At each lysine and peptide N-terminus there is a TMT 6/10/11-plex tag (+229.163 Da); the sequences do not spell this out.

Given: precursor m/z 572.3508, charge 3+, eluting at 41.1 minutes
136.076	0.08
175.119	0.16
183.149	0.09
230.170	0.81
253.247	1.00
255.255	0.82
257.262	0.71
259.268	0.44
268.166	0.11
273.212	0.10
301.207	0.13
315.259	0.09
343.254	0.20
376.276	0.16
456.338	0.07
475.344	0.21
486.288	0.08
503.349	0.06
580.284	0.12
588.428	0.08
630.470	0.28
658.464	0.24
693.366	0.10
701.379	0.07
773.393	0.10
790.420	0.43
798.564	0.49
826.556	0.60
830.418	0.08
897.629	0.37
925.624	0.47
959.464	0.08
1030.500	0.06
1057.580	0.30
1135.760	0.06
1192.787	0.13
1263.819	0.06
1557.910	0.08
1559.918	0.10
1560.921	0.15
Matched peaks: {"175.119": "y_1", "580.284": "y_5", "693.366": "y_6", "790.420": "y_7", "1057.580": "y_10", "301.207": "b_1", "658.464": "b_2", "826.556": "b_4", "925.624": "b_5", "1135.760": "b_7", "1192.787": "b_8", "1263.819": "b_9", "773.393": "y_7-NH3", "273.212": "a_1", "630.470": "a_2", "798.564": "a_4", "897.629": "a_5", "268.166": "internal PAV", "136.076": "immonium Y", "230.170": "cleaved tag"}
Candidate peptides:
  AKPAVPLGANYR (very strong)
Elemental formula: C73[13C]8H133N19[15N]2O19
Theoretical neutral mass: 1714.0296 Da
Mass error: +0.6 ppm
Matched intensity: 53%
Measured neutral mass: 1714.031 Da

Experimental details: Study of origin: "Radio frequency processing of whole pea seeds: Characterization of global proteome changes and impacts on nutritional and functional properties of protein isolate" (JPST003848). Sampled organism(s): Lathyrus oleraceus subsp. oleraceus. Sample conditions: material: seed protein isolate. The enzyme used for digestion was trypsin. The instrument in this experiment was Q Exactive.